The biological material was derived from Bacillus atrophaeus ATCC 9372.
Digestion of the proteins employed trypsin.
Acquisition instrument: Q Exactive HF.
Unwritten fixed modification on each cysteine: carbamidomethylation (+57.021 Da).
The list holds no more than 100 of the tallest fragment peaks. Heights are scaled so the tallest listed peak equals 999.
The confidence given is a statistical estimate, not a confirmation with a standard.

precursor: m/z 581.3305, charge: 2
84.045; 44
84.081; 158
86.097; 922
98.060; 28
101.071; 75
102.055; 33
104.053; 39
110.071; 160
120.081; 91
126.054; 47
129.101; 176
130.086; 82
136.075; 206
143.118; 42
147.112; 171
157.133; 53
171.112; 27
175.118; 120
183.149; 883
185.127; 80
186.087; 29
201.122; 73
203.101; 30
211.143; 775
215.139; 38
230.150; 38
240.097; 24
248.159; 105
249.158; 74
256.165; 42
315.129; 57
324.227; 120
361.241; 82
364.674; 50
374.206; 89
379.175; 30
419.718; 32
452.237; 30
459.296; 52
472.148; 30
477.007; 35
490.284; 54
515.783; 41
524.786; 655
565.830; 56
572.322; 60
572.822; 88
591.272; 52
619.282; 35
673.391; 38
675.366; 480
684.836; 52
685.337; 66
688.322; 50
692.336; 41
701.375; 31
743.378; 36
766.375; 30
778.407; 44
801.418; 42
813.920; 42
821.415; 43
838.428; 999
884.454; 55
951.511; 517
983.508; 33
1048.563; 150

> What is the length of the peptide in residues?
A total of 10 residues.

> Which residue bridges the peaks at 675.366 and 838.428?
Subtraction gives 163.062, which matches the residue mass of tyrosine (Y) (163.063).

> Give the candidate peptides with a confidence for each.
LPLYGQELTK
Confidence: confident

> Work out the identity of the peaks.
147.112: y1
248.159: y2
361.241: y3
490.284: y4
675.366: y6
838.428: y7
419.718: y7^2
951.511: y8
1048.563: y9
524.786: y9^2
211.143: b2
324.227: b3
801.418: b7
129.101: y1-H2O
130.086: y1-NH3
230.150: y2-H2O
515.783: y9-H2O^2
183.149: a2
572.322: prec-H2O^2
186.087: int(GQ)
215.139: int(LT)
315.129: int(GQE)
374.206: int(PLY)
688.322: int(PLYGQE)
84.045: imm. E-H2O
84.081: imm. K-NH3
86.097: imm. L/I
101.071: imm. Q
102.055: imm. E
136.075: imm. Y